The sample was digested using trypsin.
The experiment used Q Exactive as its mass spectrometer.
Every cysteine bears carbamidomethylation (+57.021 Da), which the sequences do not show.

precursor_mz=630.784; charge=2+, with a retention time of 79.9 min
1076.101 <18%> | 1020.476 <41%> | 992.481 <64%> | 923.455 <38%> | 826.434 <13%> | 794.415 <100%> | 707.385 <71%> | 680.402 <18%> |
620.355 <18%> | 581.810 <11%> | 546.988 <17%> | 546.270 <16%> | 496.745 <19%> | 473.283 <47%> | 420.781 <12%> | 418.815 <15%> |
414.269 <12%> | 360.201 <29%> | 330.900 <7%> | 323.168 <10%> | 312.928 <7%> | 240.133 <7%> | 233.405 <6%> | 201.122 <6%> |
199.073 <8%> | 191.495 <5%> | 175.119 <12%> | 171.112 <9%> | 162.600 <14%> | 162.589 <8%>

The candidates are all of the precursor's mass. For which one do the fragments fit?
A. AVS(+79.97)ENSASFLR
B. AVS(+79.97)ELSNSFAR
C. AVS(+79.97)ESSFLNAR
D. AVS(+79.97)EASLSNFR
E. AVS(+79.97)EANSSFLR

Selected: C, AVS(+79.97)ESSFLNAR.

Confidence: near certain, 99%
Peaks accounted for: 794.415 = y7+, 707.385 = y6+, 992.481 = y9-H3PO4+, 473.283 = y4+, 923.455 = y8+, 360.201 = y3+, 496.745 = y9-H3PO4++, 620.355 = y5+, 546.270 = y10-H3PO4++, 175.119 = y1+, 171.112 = b2+, 240.133 = b3-H3PO4+